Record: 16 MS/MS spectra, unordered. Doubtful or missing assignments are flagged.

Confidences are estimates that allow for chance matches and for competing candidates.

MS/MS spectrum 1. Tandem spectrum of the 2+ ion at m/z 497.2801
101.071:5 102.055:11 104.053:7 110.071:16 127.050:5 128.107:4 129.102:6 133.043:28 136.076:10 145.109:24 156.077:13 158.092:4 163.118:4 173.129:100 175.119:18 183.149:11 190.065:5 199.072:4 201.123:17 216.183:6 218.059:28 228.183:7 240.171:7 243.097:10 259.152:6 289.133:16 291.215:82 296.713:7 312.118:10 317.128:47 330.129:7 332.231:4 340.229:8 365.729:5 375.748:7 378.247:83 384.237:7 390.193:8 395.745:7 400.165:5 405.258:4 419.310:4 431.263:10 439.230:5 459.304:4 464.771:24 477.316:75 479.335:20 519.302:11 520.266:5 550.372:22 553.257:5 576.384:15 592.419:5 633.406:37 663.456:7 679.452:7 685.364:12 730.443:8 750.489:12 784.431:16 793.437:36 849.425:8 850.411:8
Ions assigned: 291.215 is y1 | 378.247 is y2 | 477.316 is y3 | 576.384 is y4 | 633.406 is y5 | 793.437 is y6 | 201.123 is b2 | 459.304 is y3-H2O | 400.165 is b4-H2O | 173.129 is a2 | 190.065 is internal C(cam)G-CO | 218.059 is internal C(cam)G | 317.128 is internal VC(cam)G | 133.043 is immonium C(cam) | 145.109 is intact tag
ID: TVC(cam)GVVSK(itraq4), high
PTMs: carbamidomethylation on C3 and an iTRAQ 4-plex tag on K8
Theoretical neutral mass: 992.5447 Da
Matched intensity: 58%
Bond coverage: 6 of 7

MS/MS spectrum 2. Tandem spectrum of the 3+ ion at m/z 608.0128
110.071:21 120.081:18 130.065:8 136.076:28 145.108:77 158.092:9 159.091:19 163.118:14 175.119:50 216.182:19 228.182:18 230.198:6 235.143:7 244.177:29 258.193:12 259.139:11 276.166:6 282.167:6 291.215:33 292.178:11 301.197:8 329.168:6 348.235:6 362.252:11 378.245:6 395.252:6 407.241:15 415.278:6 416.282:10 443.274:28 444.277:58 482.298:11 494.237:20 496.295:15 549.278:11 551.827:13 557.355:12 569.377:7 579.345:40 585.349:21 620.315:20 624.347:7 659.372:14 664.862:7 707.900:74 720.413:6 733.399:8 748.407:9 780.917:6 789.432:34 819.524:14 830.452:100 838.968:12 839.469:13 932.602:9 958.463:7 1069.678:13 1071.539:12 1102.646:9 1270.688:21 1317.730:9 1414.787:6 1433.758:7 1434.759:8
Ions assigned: 175.119 is y1 | 276.166 is y2 | 549.278 is y4 | 620.315 is y5 | 733.399 is y6 | 830.452 is y7 | 1102.646 is y8 | 551.827 is y8++ | 1317.730 is y10 | 659.372 is y10++ | 1414.787 is y11 | 707.900 is y11++ | 789.432 is y12++ | 244.177 is b1 | 407.241 is b2 | 496.295 is b6++ | 158.092 is y1-NH3 | 259.139 is y2-NH3 | 780.917 is y12-NH3++ | 216.182 is a1 | 585.349 is internal PSQK(itraq4) | 136.076 is immonium Y | 159.091 is immonium W | 145.108 is intact tag
ID: (itraq4)-VYPSQK(itraq4)PLASWTR selected as M+1, high
PTMs: an iTRAQ 4-plex tag on the N-terminus and an iTRAQ 4-plex tag on K6
Theoretical neutral mass: 1820.0188 Da
Matched intensity: 53%
Bond coverage: 10 of 12

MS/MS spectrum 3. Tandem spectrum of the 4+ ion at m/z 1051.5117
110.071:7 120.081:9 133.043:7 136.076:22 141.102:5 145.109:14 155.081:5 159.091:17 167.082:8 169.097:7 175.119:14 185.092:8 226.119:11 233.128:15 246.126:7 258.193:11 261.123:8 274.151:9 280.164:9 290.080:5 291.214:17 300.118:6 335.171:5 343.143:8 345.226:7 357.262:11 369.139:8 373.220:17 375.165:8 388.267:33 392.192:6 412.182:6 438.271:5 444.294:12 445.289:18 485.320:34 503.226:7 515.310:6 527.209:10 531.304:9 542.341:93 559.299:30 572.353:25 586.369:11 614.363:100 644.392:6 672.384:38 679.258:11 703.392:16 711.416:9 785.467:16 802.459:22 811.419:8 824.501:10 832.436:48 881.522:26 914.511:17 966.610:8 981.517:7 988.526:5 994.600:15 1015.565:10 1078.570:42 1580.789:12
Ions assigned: 175.119 is y1 | 811.419 is y6 | 981.517 is y8 | 1078.570 is y9 | 1580.789 is y13 | 345.226 is b2 | 444.294 is b3 | 572.353 is b4 | 703.392 is b5 | 832.436 is b6 | 300.118 is internal PSD | 375.165 is internal PYN | 503.226 is internal PYNQ | 679.258 is internal PSDSYE | 133.043 is immonium C(cam) | 136.076 is immonium Y | 145.109 is intact tag
ID: (itraq4)-VTVQMEPSDSYEVLC(cam)C(cam)IPAPSLPYNQPGIC(cam)YTLVR selected as M+2, fairly high
PTMs: an iTRAQ 4-plex tag on the N-terminus, carbamidomethylation on C15, carbamidomethylation on C16 and carbamidomethylation on C30
Theoretical neutral mass: 4200.0162 Da
Matched intensity: 26%
Bond coverage: 10 of 34

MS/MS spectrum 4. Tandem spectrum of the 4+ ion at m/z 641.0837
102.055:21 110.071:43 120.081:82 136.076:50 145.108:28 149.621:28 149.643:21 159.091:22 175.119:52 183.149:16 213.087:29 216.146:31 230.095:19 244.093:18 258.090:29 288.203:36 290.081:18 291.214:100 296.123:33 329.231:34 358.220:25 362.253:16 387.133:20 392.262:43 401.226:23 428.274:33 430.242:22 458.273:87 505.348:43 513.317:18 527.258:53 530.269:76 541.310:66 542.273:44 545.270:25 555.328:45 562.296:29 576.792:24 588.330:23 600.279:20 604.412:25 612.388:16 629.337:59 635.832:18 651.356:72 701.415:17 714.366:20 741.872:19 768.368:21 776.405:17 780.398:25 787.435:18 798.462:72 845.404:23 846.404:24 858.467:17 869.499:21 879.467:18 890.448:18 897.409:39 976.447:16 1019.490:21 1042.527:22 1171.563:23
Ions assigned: 291.214 is y1 | 428.274 is y2 | 787.435 is b6 | 858.467 is b7 | 562.296 is b9++ | 635.832 is b10++ | 741.872 is b12++ | 102.055 is immonium E | 110.071 is immonium H | 120.081 is immonium F | 145.108 is intact tag
ID: (itraq4)-ELETVAAHQFPDVSFSMVHK(itraq4) selected as M+1, medium

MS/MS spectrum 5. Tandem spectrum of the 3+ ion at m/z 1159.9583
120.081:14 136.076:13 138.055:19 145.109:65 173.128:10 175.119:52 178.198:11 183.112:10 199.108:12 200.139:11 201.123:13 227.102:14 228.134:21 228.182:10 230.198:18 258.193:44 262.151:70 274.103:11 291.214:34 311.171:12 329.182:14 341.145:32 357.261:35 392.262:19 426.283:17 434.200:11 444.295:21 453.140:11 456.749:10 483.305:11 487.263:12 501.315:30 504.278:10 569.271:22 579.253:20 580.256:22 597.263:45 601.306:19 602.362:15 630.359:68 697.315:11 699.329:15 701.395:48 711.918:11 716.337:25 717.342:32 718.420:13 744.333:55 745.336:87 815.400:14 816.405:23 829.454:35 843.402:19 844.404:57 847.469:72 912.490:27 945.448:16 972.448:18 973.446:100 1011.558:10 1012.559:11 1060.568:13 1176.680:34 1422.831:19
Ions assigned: 175.119 is y1 | 504.278 is y4 | 847.469 is y7 | 1176.680 is y9 | 1422.831 is y11 | 711.918 is y11++ | 1060.568 is y17++ | 258.193 is b1 | 357.261 is b2 | 444.295 is b3 | 501.315 is b4 | 630.359 is b5 | 701.395 is b6 | 829.454 is b7 | 426.283 is b3-H2O | 483.305 is b4-H2O | 912.490 is b8-H2O | 1011.558 is b9-H2O | 230.198 is a1 | 602.362 is a5 | 274.103 is internal SGE | 311.171 is internal QTV-H2O | 329.182 is internal QTV | 120.081 is immonium F | 145.109 is intact tag | 1012.559 is b9-H2O isotope
ID: (itraq4)-IVSGEAQTVQVTPEN(deam)LQDFVGK(itraq4)PVFTVER selected as M+1, low; (itraq4)-IVSGEAQTVQVTPENLQ(deam)DFVGK(itraq4)PVFTVER selected as M+1, very low

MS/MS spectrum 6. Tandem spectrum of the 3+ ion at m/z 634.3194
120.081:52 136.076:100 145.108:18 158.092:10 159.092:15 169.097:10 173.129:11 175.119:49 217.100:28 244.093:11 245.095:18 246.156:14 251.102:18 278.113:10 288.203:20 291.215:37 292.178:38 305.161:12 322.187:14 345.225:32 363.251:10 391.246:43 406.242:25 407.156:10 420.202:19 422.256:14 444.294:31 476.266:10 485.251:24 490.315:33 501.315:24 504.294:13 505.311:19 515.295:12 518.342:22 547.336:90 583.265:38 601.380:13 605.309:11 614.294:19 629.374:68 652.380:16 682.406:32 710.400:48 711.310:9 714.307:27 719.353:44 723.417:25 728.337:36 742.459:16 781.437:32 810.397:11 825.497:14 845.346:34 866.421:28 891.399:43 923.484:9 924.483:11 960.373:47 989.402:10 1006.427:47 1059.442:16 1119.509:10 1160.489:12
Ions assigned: 175.119 is y1 | 322.187 is y2 | 485.251 is y3 | 614.294 is y4 | 728.337 is y5 | 891.399 is y6 | 1006.427 is y7 | 1119.509 is y8 | 292.178 is b1 | 391.246 is b2 | 490.315 is b3 | 547.336 is b4 | 710.400 is b5 | 781.437 is b6 | 158.092 is y1-NH3 | 305.161 is y2-NH3 | 711.310 is y5-NH3 | 989.402 is y7-NH3 | 363.251 is a2 | 682.406 is a5 | 244.093 is internal NE | 278.113 is internal YN | 407.156 is internal YNE | 120.081 is immonium F | 136.076 is immonium Y | 145.108 is intact tag
ID: (itraq4)-FVVGYALDYNEYFR selected as M+1, high
PTMs: an iTRAQ 4-plex tag on the N-terminus
Theoretical neutral mass: 1898.9325 Da
Matched intensity: 49%
Bond coverage: 13 of 13

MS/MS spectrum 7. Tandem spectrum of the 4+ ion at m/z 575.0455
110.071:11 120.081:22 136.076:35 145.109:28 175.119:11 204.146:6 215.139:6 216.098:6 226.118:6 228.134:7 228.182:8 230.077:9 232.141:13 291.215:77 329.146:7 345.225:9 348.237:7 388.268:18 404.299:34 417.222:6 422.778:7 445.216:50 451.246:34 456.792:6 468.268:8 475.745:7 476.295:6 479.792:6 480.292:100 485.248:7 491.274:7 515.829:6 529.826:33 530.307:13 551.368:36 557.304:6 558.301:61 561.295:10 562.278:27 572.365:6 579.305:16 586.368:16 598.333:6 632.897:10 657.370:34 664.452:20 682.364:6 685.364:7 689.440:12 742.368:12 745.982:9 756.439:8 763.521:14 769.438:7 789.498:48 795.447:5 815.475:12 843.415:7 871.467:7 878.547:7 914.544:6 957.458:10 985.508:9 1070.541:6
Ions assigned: 291.215 is y1 | 451.246 is y2 | 579.305 is y3 | 742.368 is y4 | 843.415 is y5 | 957.458 is y6 | 1070.541 is y7 | 445.216 is b3 | 558.301 is b4 | 657.370 is b5 | 756.439 is b6 | 871.467 is b7 | 985.508 is b8 | 561.295 is y3-H2O | 562.278 is y3-NH3 | 232.141 is a1 | 417.222 is a3 | 530.307 is a4 | 329.146 is internal VDN | 136.076 is immonium Y | 145.109 is intact tag
ID: (itraq4)-N(deam)GQLVVDNLEINTYQC(cam)K(itraq4), fairly high
PTMs: an iTRAQ 4-plex tag on the N-terminus, deamidation on N1, carbamidomethylation on C16 and an iTRAQ 4-plex tag on K17
Theoretical neutral mass: 2296.1613 Da
Matched intensity: 45%
Bond coverage: 13 of 16

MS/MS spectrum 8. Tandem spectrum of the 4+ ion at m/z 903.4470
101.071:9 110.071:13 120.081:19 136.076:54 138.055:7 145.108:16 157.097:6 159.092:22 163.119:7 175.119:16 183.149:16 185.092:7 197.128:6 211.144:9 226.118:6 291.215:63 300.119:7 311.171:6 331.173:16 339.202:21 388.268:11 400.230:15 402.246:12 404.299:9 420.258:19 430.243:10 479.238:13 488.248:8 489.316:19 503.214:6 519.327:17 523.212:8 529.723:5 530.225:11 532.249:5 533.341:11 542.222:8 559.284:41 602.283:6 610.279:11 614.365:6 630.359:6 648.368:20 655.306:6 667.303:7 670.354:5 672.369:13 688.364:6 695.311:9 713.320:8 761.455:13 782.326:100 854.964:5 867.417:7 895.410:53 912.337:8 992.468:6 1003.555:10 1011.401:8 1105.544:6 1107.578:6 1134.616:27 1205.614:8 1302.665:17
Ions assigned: 291.215 is y1 | 420.258 is y2 | 519.327 is y3 | 648.368 is y4 | 761.455 is y5 | 1003.555 is y8 | 1205.614 is y10 | 1302.665 is y11 | 479.238 is b3 | 610.279 is b4 | 667.303 is b5 | 782.326 is b6 | 895.410 is b7 | 992.468 is b8 | 1105.544 is b9 | 402.246 is y2-H2O | 630.359 is y4-H2O | 867.417 is a7 | 157.097 is internal PS-CO | 183.149 is internal IP-CO | 185.092 is internal PS | 211.144 is internal IP | 300.119 is internal PSD | 339.202 is internal PIQ | 542.222 is internal TNYY | 101.071 is immonium Q | 136.076 is immonium Y | 145.108 is intact tag
ID: (itraq4)-GYNMGDIPIQISGTNYYLYPSDGGQIEVEK(itraq4) selected as M+1, fairly high
PTMs: an iTRAQ 4-plex tag on the N-terminus and an iTRAQ 4-plex tag on K30
Theoretical neutral mass: 3608.7589 Da
Matched intensity: 58%
Bond coverage: 15 of 29

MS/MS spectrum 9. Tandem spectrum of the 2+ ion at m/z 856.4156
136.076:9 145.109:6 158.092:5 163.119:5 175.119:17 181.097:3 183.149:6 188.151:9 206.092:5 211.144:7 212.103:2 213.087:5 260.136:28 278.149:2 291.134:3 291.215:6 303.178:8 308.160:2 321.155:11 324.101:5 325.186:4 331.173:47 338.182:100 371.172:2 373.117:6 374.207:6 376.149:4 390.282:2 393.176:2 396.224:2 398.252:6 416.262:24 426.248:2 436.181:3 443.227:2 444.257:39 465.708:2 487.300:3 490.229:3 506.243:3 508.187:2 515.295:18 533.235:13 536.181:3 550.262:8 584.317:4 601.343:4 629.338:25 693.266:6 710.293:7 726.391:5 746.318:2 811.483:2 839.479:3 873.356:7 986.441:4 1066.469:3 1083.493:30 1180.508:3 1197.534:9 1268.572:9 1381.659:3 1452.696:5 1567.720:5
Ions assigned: 175.119 is y1 | 338.182 is y2 | 550.262 is y4 | 710.293 is y5 | 873.356 is y6 | 986.441 is y7 | 1083.493 is y8 | 1197.534 is y9 | 1268.572 is y10 | 1381.659 is y11 | 1452.696 is y12 | 260.136 is b1 | 331.173 is b2 | 444.257 is b3 | 515.295 is b4 | 629.338 is b5 | 726.391 is b6 | 839.479 is b7 | 158.092 is y1-NH3 | 321.155 is y2-NH3 | 436.181 is y3-NH3 | 533.235 is y4-NH3 | 693.266 is y5-NH3 | 1066.469 is y8-NH3 | 1180.508 is y9-NH3 | 426.248 is b3-H2O | 303.178 is a2 | 416.262 is a3 | 487.300 is a4 | 601.343 is a5 | 811.483 is a7 | 183.149 is internal PL-CO | 211.144 is internal PL | 212.103 is internal NP | 213.087 is internal PD | 324.101 is internal YC(cam) | 325.186 is internal NPL | 373.117 is internal C(cam)PD | 374.207 is internal PLY | 376.149 is internal PDY | 396.224 is internal LANP | 536.181 is internal YC(cam)PD | 746.318 is internal PLYC(cam)PD | 136.076 is immonium Y | 145.109 is intact tag
ID: (itraq4)-N(deam)ALANPLYC(cam)PDYR, high
PTMs: an iTRAQ 4-plex tag on the N-terminus, deamidation on N1 and carbamidomethylation on C9
Theoretical neutral mass: 1710.8157 Da
Matched intensity: 89%
Bond coverage: 11 of 12

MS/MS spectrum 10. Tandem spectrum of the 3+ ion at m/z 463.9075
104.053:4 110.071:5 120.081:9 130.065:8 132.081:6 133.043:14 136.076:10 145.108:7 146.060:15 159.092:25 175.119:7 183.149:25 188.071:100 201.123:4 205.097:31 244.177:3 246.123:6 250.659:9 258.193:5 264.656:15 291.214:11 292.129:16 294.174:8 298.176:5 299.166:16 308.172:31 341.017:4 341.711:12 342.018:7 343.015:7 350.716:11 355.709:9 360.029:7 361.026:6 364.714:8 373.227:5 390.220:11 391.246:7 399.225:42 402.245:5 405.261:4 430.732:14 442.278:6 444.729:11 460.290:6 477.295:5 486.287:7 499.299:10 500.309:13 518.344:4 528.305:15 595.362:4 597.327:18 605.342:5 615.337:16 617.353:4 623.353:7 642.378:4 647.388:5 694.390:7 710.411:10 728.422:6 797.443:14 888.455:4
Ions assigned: 205.097 is y1 | 292.129 is y2 | 244.177 is b1 | 391.246 is b2 | 528.305 is b3 | 264.656 is b3++ | 615.337 is b4 | 308.172 is b4++ | 728.422 is b5 | 364.714 is b5++ | 888.455 is b6 | 444.729 is b6++ | 597.327 is b4-H2O | 299.166 is b4-H2O++ | 710.411 is b5-H2O | 355.709 is b5-H2O++ | 500.309 is a3 | 298.176 is internal PIS | 110.071 is immonium H | 120.081 is immonium F | 133.043 is immonium C(cam) | 159.092 is immonium W | 145.108 is intact tag
ID: (itraq4)-VFHSLC(cam)PISW, high
PTMs: an iTRAQ 4-plex tag on the N-terminus and carbamidomethylation on C6
Theoretical neutral mass: 1388.7033 Da
Matched intensity: 40%
Bond coverage: 8 of 9
Termini: one end was not made by the enzyme

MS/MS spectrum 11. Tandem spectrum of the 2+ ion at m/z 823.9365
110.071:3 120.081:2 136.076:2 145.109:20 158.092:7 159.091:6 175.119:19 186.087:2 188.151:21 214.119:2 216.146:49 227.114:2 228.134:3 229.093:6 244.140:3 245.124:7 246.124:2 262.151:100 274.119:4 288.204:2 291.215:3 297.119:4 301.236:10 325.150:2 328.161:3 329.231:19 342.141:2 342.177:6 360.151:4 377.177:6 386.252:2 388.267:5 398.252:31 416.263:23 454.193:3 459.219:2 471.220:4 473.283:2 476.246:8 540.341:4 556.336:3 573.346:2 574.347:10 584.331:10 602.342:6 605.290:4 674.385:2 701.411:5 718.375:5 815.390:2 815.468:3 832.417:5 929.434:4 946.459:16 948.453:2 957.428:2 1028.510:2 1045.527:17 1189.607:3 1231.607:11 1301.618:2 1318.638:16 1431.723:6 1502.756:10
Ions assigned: 175.119 is y1 | 262.151 is y2 | 377.177 is y3 | 476.246 is y4 | 605.290 is y5 | 718.375 is y6 | 832.417 is y7 | 946.459 is y8 | 1045.527 is y9 | 1231.607 is y10 | 1318.638 is y11 | 1431.723 is y12 | 216.146 is b1 | 329.231 is b2 | 416.263 is b3 | 602.342 is b4 | 701.411 is b5 | 158.092 is y1-NH3 | 244.140 is y2-H2O | 245.124 is y2-NH3 | 360.151 is y3-NH3 | 459.219 is y4-NH3 | 815.390 is y7-NH3 | 929.434 is y8-NH3 | 1028.510 is y9-NH3 | 1301.618 is y11-NH3 | 398.252 is b3-H2O | 584.331 is b4-H2O | 188.151 is a1 | 301.236 is a2 | 388.267 is a3 | 574.347 is a4 | 214.119 is internal VN | 228.134 is internal NL | 229.093 is internal NN | 246.124 is internal SW-CO | 274.119 is internal SW | 328.161 is internal VNN | 342.177 is internal NNL | 471.220 is internal NNLE | 159.091 is immonium W | 145.109 is intact tag
ID: (itraq4)-AISWVNNLEVDSR, high
PTMs: an iTRAQ 4-plex tag on the N-terminus
Theoretical neutral mass: 1645.8546 Da
Matched intensity: 89%
Bond coverage: 12 of 12
Termini: one end was not made by the enzyme

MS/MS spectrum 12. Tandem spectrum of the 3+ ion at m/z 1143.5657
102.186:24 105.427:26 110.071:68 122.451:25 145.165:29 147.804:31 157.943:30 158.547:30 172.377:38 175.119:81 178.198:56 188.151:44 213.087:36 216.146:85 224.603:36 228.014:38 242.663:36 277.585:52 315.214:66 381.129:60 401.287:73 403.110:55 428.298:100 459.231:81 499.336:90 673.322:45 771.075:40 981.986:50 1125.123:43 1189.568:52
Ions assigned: 175.119 is y1 | 401.287 is y3 | 216.146 is b1 | 315.214 is b2 | 428.298 is b3 | 499.336 is b4 | 1189.568 is b10 | 188.151 is a1 | 213.087 is internal PD | 110.071 is immonium H
ID: (itraq4)-AVLASMDNENMHTPDIGGQGTTSQAIQDIIR selected as M+1, low

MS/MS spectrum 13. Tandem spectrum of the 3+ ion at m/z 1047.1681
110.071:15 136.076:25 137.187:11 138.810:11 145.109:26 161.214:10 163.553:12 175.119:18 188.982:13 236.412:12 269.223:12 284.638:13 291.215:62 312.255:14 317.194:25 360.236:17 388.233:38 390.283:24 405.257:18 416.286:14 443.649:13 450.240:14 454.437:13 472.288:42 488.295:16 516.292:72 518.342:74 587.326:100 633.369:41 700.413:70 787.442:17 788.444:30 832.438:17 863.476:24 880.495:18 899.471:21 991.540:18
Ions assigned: 291.215 is y1 | 390.283 is y2 | 518.342 is y4 | 633.369 is y5 | 899.471 is y7 | 450.240 is y7++ | 317.194 is b2 | 388.233 is b3 | 516.292 is b4 | 587.326 is b5 | 700.413 is b6 | 863.476 is b7 | 991.540 is b8 | 360.236 is a3 | 488.295 is a4 | 110.071 is immonium H | 136.076 is immonium Y | 145.109 is intact tag
ID: (itraq4)-ATAQALYQLSEDADNC(cam)ITMHEN(deam)GAVK(itraq4), fairly high
PTMs: an iTRAQ 4-plex tag on the N-terminus, carbamidomethylation on C16, deamidation on N22 and an iTRAQ 4-plex tag on K26
Theoretical neutral mass: 3138.4841 Da
Matched intensity: 69%
Bond coverage: 12 of 25

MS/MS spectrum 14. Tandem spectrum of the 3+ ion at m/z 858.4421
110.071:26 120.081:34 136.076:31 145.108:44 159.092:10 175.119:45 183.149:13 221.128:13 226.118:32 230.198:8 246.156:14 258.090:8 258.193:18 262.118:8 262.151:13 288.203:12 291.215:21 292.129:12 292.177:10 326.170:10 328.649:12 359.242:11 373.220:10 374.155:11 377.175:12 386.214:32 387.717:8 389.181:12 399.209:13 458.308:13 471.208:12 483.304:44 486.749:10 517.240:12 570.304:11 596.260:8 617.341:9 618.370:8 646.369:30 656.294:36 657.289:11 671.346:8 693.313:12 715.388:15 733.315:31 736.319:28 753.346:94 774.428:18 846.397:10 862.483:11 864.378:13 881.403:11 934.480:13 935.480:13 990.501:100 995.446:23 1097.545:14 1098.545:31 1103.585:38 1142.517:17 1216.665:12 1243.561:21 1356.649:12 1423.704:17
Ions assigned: 175.119 is y1 | 262.151 is y2 | 399.209 is y3 | 656.294 is y5 | 328.649 is y5++ | 753.346 is y6 | 377.175 is y6++ | 881.403 is y7 | 995.446 is y8 | 1142.517 is y9 | 1243.561 is y10 | 1356.649 is y11 | 258.193 is b1 | 483.304 is b3 | 646.369 is b4 | 774.428 is b5 | 990.501 is b7 | 1103.585 is b8 | 1216.665 is b9 | 736.319 is y6-NH3 | 864.378 is y7-NH3 | 230.198 is a1 | 618.370 is a4 | 226.118 is internal PQ | 258.090 is internal PC(cam) | 262.118 is internal FN | 292.129 is internal QY | 389.181 is internal PQY | 517.240 is internal PQYQ | 733.315 is internal PQYQTD | 110.071 is immonium H | 120.081 is immonium F | 136.076 is immonium Y | 145.108 is intact tag
ID: (itraq4)-LPQYQTDLLLTFNQPPC(cam)HSR selected as M+1, high
PTMs: an iTRAQ 4-plex tag on the N-terminus and carbamidomethylation on C17
Theoretical neutral mass: 2571.3026 Da
Matched intensity: 69%
Bond coverage: 16 of 19

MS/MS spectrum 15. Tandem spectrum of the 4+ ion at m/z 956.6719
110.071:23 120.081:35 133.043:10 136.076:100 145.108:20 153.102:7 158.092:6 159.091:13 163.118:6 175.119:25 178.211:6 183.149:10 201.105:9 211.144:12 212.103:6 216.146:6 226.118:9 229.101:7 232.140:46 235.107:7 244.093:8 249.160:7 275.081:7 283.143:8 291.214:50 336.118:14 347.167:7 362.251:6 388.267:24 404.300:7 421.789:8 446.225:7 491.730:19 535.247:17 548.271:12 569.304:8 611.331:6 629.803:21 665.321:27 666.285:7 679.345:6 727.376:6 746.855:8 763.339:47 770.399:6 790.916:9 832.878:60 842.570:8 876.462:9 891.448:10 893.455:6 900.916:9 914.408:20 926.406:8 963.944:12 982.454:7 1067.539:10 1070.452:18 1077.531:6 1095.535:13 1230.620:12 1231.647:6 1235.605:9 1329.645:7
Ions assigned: 175.119 is y1 | 232.140 is y2 | 347.167 is y3 | 535.247 is y5 | 666.285 is y6 | 763.339 is y7 | 926.406 is y8 | 1070.452 is y10 | 982.454 is b7 | 491.730 is b7++ | 1095.535 is b8 | 548.271 is b8++ | 629.803 is b9++ | 1329.645 is b10 | 665.321 is b10++ | 746.855 is b11++ | 832.878 is b13++ | 914.408 is b14++ | 963.944 is b15++ | 158.092 is y1-NH3 | 1077.531 is b8-H2O | 1067.539 is a8 | 201.105 is internal PM-CO | 229.101 is internal PM | 235.107 is internal YA | 244.093 is internal NE | 275.081 is internal C(cam)N | 336.118 is internal YGD | 120.081 is immonium F | 133.043 is immonium C(cam) | 136.076 is immonium Y | 145.108 is intact tag
ID: (itraq4)-RDFTGTC(cam)IYAYGDYVFYIC(cam)NEGSYPMSTDGR selected as M+1, fairly high
PTMs: an iTRAQ 4-plex tag on the N-terminus, carbamidomethylation on C7 and carbamidomethylation on C19
Theoretical neutral mass: 3821.6558 Da
Matched intensity: 66%
Bond coverage: 16 of 30

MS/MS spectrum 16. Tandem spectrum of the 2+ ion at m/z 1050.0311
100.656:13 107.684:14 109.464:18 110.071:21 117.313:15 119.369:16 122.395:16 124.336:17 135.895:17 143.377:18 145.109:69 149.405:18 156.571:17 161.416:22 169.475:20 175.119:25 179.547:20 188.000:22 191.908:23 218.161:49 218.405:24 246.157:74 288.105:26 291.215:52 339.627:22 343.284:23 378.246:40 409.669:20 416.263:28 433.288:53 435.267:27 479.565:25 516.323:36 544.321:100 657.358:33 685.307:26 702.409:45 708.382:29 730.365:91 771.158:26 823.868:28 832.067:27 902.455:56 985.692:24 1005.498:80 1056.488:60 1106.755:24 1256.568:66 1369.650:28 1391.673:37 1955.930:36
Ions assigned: 291.215 is y1 | 378.246 is y2 | 435.267 is y3 | 708.382 is y5 | 1056.488 is y8 | 1256.568 is y10 | 1369.650 is y11 | 246.157 is b1 | 416.263 is b3 | 544.321 is b4 | 1391.673 is b11 | 218.161 is a1 | 516.323 is a4 | 145.109 is intact tag
ID: (itraq4)-TLGQWIAENPDC(cam)LGSK(itraq4) + a sodium ion in place of a proton (+21.982 Da) (site open), fairly high

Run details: The specimen is from Mus musculus. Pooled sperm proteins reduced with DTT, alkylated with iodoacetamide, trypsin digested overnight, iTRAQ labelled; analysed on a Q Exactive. Experimental condition: material: sperm; itraq mix: Cmtm4 knockout and wild type. Protein cleavage by trypsin. Recorded on Q Exactive.